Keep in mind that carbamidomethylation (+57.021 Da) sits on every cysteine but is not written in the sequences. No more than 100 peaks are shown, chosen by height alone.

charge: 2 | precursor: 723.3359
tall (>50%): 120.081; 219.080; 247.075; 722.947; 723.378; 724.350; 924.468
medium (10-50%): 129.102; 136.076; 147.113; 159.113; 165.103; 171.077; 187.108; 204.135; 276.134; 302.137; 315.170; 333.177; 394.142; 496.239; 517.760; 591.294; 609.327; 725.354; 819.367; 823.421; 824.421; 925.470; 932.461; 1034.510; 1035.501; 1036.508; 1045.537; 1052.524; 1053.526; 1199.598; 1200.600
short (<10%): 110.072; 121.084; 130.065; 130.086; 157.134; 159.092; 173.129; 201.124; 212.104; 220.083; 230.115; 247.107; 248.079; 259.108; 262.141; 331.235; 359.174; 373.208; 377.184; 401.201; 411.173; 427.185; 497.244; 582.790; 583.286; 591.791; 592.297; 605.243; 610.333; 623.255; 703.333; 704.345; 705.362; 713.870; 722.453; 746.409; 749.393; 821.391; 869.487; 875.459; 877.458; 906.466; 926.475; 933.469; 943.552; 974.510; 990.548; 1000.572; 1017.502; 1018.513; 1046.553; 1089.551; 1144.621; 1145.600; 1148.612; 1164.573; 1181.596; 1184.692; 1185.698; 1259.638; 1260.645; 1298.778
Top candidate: DMFQTVDLYEGK (confident)
PTMs: none
Molecular formula: C64H96N14O22S
Calculated mass: 1444.6544 Da
Share of listed intensity explained: 62%
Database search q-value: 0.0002
From protein: Transgelin (Tagln, P37804)
Organism: Mus musculus
Specificity: one end was not made by the enzyme
Explained peaks: Imm-F (120.081) | Imm-F M+1 (121.084) | y1-H2O+ (129.102) | y1-NH3+ (130.086) | Imm-Y (136.076) | y1+ (147.113) | internal TV-CO (173.129) | y2-NH3+ (187.108) | internal TV (201.124) | y2+ (204.135) | internal QT-H2O (212.104) | a2+ (219.080) | a2+ M+1 (220.083) | internal QT (230.115) | b2+ (247.075) | b2+ M+1 (248.079) | internal FQ (276.134) | y3-H2O+ (315.170) | y3+ (333.177) | internal FQT-H2O (359.174) | internal FQT (377.184) | b3+ (394.142) | y4+ (496.239) | y4+ M+1 (497.244) | y9-H2O++ (517.760) | y10-H2O++ (591.294) | y10-H2O++ M+1 (591.791) | y10-H2O++ M+2 (592.297) | b5-H2O+ (605.243) | y5+ (609.327) | y5+ M+1 (610.333) | b5+ (623.255) | y7+ (823.421) | y7+ M+1 (824.421) | y8-H2O+ (906.466) | y8+ (924.468) | y8+ M+1 (925.470) | y8+ M+2 (926.475) | y9-H2O+ (1034.510) | y9-NH3+ (1035.501) | y9-NH3+ M+1 (1036.508) | y9+ (1052.524) | y9+ M+1 (1053.526) | y10-H2O+ (1181.596) | y10+ (1199.598) | y10+ M+1 (1200.600)

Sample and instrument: Species of origin: Mus musculus. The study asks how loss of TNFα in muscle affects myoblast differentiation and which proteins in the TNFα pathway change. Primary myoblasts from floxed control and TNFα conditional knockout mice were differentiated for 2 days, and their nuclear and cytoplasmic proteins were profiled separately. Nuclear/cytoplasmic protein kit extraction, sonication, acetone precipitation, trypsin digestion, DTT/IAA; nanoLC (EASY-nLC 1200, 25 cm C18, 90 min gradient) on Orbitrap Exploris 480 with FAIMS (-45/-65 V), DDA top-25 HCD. The sample: material: primary myoblasts; genotype: floxed control (Tnf flox); time: 2 days differentiation; extract: cytoplasmic protein fraction. The peptides result from digestion with trypsin. Fragmentation: HCD; instrument: Orbitrap Exploris 480.